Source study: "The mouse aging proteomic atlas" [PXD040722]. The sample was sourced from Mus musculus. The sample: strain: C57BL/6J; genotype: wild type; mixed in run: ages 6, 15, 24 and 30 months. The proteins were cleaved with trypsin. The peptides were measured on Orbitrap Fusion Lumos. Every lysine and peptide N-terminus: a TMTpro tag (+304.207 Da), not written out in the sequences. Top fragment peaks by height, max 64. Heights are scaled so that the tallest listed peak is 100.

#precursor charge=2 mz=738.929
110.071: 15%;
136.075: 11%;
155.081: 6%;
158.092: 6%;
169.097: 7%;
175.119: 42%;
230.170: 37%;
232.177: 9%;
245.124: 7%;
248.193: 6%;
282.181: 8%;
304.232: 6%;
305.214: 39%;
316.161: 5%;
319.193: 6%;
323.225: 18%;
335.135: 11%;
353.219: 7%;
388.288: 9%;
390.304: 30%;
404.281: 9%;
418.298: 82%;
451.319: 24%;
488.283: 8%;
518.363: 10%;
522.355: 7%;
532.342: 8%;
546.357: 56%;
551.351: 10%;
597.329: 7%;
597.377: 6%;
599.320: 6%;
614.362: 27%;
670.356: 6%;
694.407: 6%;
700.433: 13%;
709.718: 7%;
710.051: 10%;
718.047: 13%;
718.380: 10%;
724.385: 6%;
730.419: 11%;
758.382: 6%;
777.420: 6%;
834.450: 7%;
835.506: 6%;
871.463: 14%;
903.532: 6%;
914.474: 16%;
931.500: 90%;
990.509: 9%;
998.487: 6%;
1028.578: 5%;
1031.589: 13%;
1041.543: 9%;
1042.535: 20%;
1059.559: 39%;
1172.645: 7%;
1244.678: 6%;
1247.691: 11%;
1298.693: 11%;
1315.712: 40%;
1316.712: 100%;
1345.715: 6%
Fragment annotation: 931.500 y9, 418.298 b1, 546.357 b2, 175.119 y1, 305.214 whole tag, 1059.559 y10, 390.304 a1, 614.362 y6, 1042.535 y10-NH3, 914.474 y9-NH3, 700.433 b4, 1031.589 b7, 730.419 p-NH3^2, 136.075 Y immonium, 518.363 a2, 1041.543 y10-H2O, 282.181 PAL internal, 245.124 y2-NH3, 169.097 PA internal, 834.450 y8, 353.219 PALA internal, 777.420 y7, 155.081 PG internal, 599.320 PGYPAL internal, 158.092 y1-NH3, 316.161 y3-NH3
Candidate peptides:
#1 LQPGYPALASR (99%)
Elemental formula: C61[13C]7H110N16[15N]2O18; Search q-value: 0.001; Protein's organism: Mus musculus; Neutral mass: 1475.843 Da; Stretches of unproven order: P6-A7, L8-S10